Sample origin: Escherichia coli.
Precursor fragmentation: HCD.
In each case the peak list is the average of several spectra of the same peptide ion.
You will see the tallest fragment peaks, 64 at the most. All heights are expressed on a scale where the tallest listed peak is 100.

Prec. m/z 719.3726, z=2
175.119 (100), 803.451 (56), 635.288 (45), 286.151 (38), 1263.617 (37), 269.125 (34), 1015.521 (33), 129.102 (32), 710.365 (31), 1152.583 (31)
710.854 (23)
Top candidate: ERHPDC(+57.02)QIVKR
Posterior probability: 0.90
Close rivals: none close
PTMs: carbamidomethylation on C6
Theoretical neutral mass: 1436.7307 Da
Explained intensity: 93%
From protein: Large ribosomal subunit protein bL36B (ykgO, Q2EEQ2)
Position in protein: 12-22
Peaks accounted for:
175.119 (100) [y1], 803.451 (56) [y6], 635.288 (45) [b5], 286.151 (38) [b2], 1263.617 (37) [b10], 269.125 (34) [b2-NH3], 1015.521 (33) [y8], 129.102 (32) [?], 710.365 (31) [precursor-H2O++], 1152.583 (31) [y9]
710.854 (23) [precursor-NH3++]